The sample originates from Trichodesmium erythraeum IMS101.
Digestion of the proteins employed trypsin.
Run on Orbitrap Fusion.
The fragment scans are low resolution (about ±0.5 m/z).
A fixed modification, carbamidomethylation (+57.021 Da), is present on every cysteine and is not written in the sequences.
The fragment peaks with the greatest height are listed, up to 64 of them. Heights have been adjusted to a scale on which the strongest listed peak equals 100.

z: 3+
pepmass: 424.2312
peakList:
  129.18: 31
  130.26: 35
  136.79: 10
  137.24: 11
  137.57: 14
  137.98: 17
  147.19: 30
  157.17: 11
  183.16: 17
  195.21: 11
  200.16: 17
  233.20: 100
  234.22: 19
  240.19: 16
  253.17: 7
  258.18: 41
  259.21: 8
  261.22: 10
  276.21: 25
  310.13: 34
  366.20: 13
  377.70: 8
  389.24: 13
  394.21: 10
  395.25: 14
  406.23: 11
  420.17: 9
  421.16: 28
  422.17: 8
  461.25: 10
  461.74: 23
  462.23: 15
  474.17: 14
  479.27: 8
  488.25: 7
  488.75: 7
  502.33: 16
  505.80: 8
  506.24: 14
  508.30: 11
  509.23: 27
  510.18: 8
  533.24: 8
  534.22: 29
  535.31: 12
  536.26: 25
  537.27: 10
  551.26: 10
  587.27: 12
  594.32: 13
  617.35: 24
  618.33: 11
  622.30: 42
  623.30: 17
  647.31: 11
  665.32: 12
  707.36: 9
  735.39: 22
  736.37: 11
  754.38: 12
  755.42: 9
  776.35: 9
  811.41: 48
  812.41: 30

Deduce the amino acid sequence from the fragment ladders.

Precursor m/z 424.2312 at 3+ works out to 1269.672 Da neutral mass.

The y ladder begins at 19.018 (water plus a proton) and is read from the C-terminus:
y1 147.19: +128.17 = K/Q
y2 276.21: +129.02 = E
y3 389.24: +113.03 = L/I
y4 502.33: +113.09 = L/I
y5 617.35: +115.02 = D
y6 754.38: +137.03 = H
y7 811.41: +57.03 = G
Delta mass, final y ion to intact peptide (MH+): 459.27 = an unresolved gap

Together the steps give <459.27>GHDLLE(K/Q), with each open stretch written as its mass. Read L as L or I.

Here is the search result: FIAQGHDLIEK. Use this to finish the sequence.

- FIAQ: calculated 459.248, observed 459.27
Peptide mass: 1269.672 Da (calculated).

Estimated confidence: almost certain
Fragment ions:
233.20: a2
811.41: y7
258.18: y2-H2O
129.18: y1-H2O
147.19: y1
812.41: y7 M+1
276.21: y2
617.35: y5
502.33: y4
506.24: y9++
389.24: y3
754.38: y6
618.33: y5 M+1
406.23: y7++
261.22: b2
377.70: y6++